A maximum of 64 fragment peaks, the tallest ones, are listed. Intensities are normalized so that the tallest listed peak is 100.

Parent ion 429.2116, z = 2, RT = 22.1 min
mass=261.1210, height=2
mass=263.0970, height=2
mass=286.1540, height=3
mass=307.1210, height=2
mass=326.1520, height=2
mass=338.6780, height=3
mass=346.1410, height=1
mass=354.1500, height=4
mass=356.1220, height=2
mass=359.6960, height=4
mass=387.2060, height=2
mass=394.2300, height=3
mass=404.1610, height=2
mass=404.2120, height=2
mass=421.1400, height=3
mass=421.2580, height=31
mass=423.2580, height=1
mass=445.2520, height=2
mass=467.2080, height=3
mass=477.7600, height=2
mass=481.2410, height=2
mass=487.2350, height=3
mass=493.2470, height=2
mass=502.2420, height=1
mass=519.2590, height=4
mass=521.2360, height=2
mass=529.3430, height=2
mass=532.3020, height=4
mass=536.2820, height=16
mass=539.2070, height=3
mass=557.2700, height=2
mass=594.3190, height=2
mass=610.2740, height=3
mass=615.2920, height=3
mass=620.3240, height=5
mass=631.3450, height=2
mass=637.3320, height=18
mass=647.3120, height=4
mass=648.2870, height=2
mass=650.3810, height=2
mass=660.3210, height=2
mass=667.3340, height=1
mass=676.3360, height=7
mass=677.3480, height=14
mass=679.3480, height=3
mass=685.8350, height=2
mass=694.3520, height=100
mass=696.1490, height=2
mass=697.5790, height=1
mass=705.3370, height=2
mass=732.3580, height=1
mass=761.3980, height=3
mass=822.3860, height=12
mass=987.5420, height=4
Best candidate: YGTDFVR
Reliability: confident, 99%
PTMs: none; Molecular formula: C39H56N10O12; Mass error: +0.9 ppm
Peaks accounted for: y3 = 421.2580; y4 = 536.2820; y5 = 637.3320; y6 = 694.3520; y4-NH3 = 519.2590; y6-H2O = 676.3360; y6-H2O 2+ = 338.6780

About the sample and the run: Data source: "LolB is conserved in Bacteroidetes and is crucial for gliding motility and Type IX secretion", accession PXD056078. Organism(s): Flavobacterium johnsoniae. enzyme=trypsin. Analysis was carried out on timsTOF Pro.